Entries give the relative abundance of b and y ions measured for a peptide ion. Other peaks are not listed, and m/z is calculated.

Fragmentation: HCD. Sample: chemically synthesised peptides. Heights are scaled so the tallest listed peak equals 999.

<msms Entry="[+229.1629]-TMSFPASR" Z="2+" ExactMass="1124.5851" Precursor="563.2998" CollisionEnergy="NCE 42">
<mz>175.119 262.151 331.218 333.188 430.241 462.258 549.290 577.309 664.341 696.359 793.412 795.382 864.449</mz>
<intensity>989 100 350 30 390 320 939 120 260 999 70 280 110</intensity>
<ann>"y1" "y2" "b1" "y3" "y4" "b2" "b3" "y5" "y6" "b4" "b5" "y7" "b6"</ann>
</msms>

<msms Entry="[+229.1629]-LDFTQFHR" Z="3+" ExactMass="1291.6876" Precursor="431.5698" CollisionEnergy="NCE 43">
<mz>156.593 175.119 230.127 312.178 343.254 458.281 459.246 587.305 605.350 706.397</mz>
<intensity>30 280 20 120 160 999 50 50 90 20</intensity>
<ann>"y2(2+)" "y1" "y3(2+)" "y2" "b1" "b2" "y3" "y4" "b3" "b4"</ann>
</msms>

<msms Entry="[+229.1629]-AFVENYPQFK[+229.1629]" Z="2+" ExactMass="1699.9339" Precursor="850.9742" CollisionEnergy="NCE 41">
<mz>301.207 376.276 448.276 523.344 547.344 651.403 676.387 748.456 790.430 911.519 953.493 1025.562</mz>
<intensity>989 440 999 310 420 70 519 609 440 90 70 50</intensity>
<ann>"b1" "y1" "b2" "y2" "b3" "y3" "b4" "y4" "b5" "y5" "b6" "y6"</ann>
</msms>

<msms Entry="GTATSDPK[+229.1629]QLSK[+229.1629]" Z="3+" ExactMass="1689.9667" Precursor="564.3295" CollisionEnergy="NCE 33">
<mz>159.076 331.161 376.276 463.308 531.358 533.220 576.392 579.884 614.840 637.398 680.914 704.450 731.438 766.956</mz>
<intensity>40 50 60 310 50 10 110 999 20 220 310 50 220 160</intensity>
<ann>"b2" "b4" "y1" "y2" "y5(2+)" "b6" "y3" "y6(2+)" "b10(2+)" "y7(2+)" "y8(2+)" "y4" "y9(2+)" "y10(2+)"</ann>
</msms>

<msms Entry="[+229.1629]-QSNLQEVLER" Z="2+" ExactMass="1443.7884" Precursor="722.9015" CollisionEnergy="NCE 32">
<mz>175.119 358.229 445.261 516.314 559.304 672.388 773.415 800.446 886.499 929.489 1000.542 1028.557 1087.574 1141.641 1270.684</mz>
<intensity>999 500 125 500 375 375 125 375 125 874 250 500 624 250 500</intensity>
<ann>"y1" "b1" "b2" "y4" "b3" "b4" "y6" "b5" "y7" "b6" "y8" "b7" "y9" "b8" "b9"</ann>
</msms>

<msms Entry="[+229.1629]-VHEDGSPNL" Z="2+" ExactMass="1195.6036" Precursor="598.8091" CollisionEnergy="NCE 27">
<mz>246.145 329.239 343.198 384.198 427.714 430.230 466.298 476.240 487.251 533.262 595.340 602.278 710.367 731.321 767.389 854.421 868.380 1065.516</mz>
<intensity>50 20 999 20 220 40 50 80 10 799 50 10 70 10 70 799 40 20</intensity>
<ann>"y2" "b1" "y3" "b5(2+)" "b6(2+)" "y4" "b2" "b7(2+)" "y5" "b8(2+)" "b3" "y6" "b4" "y7" "b5" "b6" "y8" "b8"</ann>
</msms>

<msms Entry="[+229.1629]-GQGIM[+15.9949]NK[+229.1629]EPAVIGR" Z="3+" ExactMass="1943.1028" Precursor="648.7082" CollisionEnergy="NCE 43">
<mz>175.119 232.140 287.192 345.224 415.250 444.293 472.272 515.330 549.845 585.356 602.350 606.867 612.383 666.871 732.391 736.926 741.425 750.916 800.450 1212.726</mz>
<intensity>649 220 250 160 300 150 470 70 50 370 40 90 999 60 20 20 110 30 40 20</intensity>
<ann>"y1" "y2" "b1" "y3" "b2" "y4" "b3" "y5" "y8(2+)" "b4" "b7(2+)" "y9(2+)" "y6" "b8(2+)" "b5" "y11(2+)" "y7" "b10(2+)" "b11(2+)" "y9"</ann>
</msms>

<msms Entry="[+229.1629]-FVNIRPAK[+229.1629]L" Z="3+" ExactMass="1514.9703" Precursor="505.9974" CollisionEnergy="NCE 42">
<mz>132.102 329.228 377.239 407.279 430.271 463.821 476.307 478.798 489.360 514.316 520.843 560.397 570.377 590.350 657.450 703.434 859.535 1027.625</mz>
<intensity>30 100 589 50 240 50 529 10 330 40 50 250 140 969 999 210 10 20</intensity>
<ann>"y1" "y4(2+)" "b1" "y5(2+)" "b5(2+)" "y6(2+)" "b2" "b6(2+)" "y2" "b7(2+)" "y7(2+)" "y3" "y8(2+)" "b3" "y4" "b4" "b5" "b7"</ann>
</msms>

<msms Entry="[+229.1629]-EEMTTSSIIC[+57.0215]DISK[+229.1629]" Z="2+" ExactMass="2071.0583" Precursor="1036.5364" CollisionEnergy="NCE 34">
<mz>359.213 376.276 463.308 488.255 576.392 619.296 691.419 720.344 821.391 851.449 908.423 964.534 995.455 1077.618 1108.539 1164.650 1221.623 1251.682 1352.729 1381.654 1453.777 1496.681 1584.818 1609.765</mz>
<intensity>500 659 779 699 999 400 210 330 260 440 190 360 290 100 210 120 190 110 80 30 80 160 50 30</intensity>
<ann>"b1" "y1" "y2" "b2" "y3" "b3" "y4" "b4" "b5" "y5" "b6" "y6" "b7" "y7" "b8" "y8" "b9" "y9" "y10" "b10" "y11" "b11" "y12" "b12"</ann>
</msms>